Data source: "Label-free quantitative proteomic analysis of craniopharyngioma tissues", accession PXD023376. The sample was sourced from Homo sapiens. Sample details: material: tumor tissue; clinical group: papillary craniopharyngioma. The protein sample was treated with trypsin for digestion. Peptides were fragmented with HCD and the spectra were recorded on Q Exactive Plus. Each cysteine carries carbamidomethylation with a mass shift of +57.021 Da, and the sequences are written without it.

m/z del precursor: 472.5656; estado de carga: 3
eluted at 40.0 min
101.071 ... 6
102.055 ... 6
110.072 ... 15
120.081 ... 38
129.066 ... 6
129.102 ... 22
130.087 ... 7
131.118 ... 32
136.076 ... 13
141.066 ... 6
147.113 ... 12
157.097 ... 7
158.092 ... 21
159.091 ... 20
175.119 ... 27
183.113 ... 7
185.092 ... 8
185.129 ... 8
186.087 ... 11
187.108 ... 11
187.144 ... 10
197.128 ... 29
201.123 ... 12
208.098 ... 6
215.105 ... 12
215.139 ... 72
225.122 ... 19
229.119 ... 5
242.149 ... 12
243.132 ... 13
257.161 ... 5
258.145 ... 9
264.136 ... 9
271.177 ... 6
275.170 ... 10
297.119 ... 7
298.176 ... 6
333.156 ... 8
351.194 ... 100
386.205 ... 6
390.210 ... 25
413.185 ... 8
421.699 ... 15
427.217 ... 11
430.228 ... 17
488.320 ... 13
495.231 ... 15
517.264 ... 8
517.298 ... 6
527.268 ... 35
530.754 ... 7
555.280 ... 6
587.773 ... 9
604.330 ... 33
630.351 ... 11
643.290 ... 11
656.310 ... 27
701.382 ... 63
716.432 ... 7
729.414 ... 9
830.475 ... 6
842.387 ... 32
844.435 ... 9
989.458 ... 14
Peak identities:
175.12: y1
390.21: y4
527.27: y5
264.14: y5^2+
656.31: y6
842.39: y7
421.70: y7^2+
989.46: y8
495.23: y8^2+
530.75: y9^2+
587.77: y10^2+
242.15: b2
158.09: y1-NH3
413.19: y7-NH3^2+
643.29: y11-NH3^2+
225.12: b2-NH3
333.16: internal-NAF
101.07: Imm-Q
102.06: Imm-E
110.07: Imm-H
120.08: Imm-F
159.09: Imm-W
Potential peptides:
1. LQNAFWEHGASR: 0.99
Mods: none
Precursor error: +0.5 ppm
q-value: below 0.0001
Protein's organism: Homo sapiens
Observed mass: 1414.675 Da